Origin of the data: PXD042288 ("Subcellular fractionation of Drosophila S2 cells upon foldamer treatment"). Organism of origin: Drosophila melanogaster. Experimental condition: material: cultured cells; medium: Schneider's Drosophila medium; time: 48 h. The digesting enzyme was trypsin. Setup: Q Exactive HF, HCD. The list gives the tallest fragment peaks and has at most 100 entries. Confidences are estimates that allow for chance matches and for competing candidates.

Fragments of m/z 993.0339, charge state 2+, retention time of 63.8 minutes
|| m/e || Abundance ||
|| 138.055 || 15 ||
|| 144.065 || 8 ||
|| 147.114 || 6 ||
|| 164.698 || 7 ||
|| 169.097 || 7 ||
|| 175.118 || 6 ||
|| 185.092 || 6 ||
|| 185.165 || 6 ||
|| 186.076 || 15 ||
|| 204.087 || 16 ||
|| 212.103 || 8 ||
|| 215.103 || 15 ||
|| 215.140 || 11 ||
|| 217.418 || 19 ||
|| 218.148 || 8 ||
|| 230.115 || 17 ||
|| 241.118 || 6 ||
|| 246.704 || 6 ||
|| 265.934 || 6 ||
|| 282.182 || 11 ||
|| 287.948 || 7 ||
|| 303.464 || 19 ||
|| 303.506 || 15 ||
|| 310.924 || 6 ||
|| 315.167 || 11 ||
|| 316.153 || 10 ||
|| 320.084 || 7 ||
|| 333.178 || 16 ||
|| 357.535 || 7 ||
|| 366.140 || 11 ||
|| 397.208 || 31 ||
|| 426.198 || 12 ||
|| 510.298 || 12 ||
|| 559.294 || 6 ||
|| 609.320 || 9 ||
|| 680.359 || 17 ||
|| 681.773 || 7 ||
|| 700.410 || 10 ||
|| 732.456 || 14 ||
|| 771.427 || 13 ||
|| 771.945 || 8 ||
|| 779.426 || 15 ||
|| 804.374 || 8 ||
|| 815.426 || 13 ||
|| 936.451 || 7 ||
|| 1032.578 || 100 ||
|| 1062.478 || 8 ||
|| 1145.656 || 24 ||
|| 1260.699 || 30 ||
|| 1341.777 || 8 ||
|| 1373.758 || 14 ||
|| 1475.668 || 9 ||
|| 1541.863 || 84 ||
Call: VDTQPALDLPGVVAYLDAK [0.99]
Modified residues: none | Share of listed intensity explained: 60% | Cleavages seen: 13 of 18 | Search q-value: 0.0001
Identified fragments: 147.114 y1 | 218.148 y2 | 333.178 y3 | 609.320 y5 | 680.359 y6 | 779.426 y7 | 1032.578 y10 | 1145.656 y11 | 1260.699 y12 | 1373.758 y13 | 1541.863 y15 | 771.427 y15++ | 215.103 b2 | 316.153 b3 | 315.167 y3-H2O | 426.198 b4-H2O | 936.451 b9-NH3 | 169.097 internal PA | 212.103 internal TQ-H2O | 230.115 internal TQ | 282.182 internal PAL | 397.208 internal PALD